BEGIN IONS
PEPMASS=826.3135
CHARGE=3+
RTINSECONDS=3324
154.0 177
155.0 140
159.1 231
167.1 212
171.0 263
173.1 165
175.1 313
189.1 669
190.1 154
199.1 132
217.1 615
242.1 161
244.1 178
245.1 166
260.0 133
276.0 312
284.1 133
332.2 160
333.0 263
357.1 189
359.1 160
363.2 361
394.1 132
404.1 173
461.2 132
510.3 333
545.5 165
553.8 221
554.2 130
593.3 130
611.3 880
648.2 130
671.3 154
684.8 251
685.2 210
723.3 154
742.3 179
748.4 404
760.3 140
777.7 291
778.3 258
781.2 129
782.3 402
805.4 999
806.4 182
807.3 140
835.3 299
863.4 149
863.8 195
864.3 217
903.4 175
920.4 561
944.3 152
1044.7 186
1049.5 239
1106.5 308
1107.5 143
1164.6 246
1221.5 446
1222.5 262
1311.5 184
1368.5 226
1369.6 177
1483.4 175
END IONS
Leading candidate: SEDGSDC[+57.0215]GDADFDWDH[+57.0215]TFSTR
Estimated confidence: uncertain, 50%
Could also be: SEDGSDC[+57.0215]GDADFDWD[+57.0215]HTFSTR, outside chance, 20%
Marked peaks (first sequence): 805.4 y6, 611.3 y5, 189.1 a2, 217.1 b2, 920.4 y7, 1221.5 y9, 363.2 y3, 510.3 y4, 175.1 y1, 276.0 y2, 1106.5 y8, 835.3 y13²⁺, 777.7 y12²⁺, 1222.5 y9 iso1, 684.8 y10²⁺, 159.1 immonium W, 1368.5 y10, 553.8 y8²⁺, 864.3 y14²⁺, 806.4 y6 iso1, 742.3 y11²⁺, 1369.6 y10 iso1, 903.4 y7-NH3, 332.2 b3, 944.3 y15²⁺, 1107.5 y8 iso1, 199.1 b2-H2O, 593.3 y5-H2O

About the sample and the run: The protease here was trypsin. Note that fragmentation was by HCD. Expect fragment mass errors of up to 0.5 m/z.